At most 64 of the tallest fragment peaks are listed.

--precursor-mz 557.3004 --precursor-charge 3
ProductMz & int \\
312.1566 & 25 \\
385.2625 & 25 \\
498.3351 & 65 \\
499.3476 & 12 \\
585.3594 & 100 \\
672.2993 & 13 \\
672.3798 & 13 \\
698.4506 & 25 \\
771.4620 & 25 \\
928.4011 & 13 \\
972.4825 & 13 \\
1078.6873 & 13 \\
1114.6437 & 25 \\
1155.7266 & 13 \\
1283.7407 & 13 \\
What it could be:
#1 ILC[Carbamidomethyl]GEGVDQLSLPLR (probable)
PTMs: carbamidomethylation on C3 | Calculated mass: 1668.8869 Da | Share of listed intensity explained: 61% | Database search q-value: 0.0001
Marked peaks: 385.26 y3; 498.34 y4; 585.36 y5; 698.45 y6; 1283.74 y12; 972.48 b9

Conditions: enzyme=trypsin.